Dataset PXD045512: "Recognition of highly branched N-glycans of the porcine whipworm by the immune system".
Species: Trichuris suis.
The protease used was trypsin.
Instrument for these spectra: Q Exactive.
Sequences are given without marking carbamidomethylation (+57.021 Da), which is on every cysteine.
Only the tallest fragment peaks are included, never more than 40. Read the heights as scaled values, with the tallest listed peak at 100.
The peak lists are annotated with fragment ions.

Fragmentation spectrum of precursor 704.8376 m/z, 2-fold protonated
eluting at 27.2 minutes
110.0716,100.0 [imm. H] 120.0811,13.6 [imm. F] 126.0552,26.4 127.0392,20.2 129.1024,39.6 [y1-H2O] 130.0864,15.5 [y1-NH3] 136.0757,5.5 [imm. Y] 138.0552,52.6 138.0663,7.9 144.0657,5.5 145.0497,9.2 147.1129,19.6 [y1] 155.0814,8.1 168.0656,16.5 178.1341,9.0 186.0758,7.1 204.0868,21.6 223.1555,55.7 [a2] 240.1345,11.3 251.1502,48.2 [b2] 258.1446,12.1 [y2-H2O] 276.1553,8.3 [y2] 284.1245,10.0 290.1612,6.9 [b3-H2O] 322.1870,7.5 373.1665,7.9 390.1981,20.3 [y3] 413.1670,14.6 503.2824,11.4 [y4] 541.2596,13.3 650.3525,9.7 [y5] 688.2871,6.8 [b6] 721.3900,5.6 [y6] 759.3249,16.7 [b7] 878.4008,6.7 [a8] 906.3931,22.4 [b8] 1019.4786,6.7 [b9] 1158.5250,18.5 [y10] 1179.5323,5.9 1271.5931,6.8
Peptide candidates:
- HLGCGYAFINEK (prob. 0.99)
PTMs: only the fixed ones; Calculated monoisotopic mass: 1407.6605 Da; Mass error: +0.1 ppm; Share of listed intensity explained: 63%; Backbone bonds with an ion: 7 of 11; Measured neutral mass: 1407.661 Da; Termini: one end was not made by the enzyme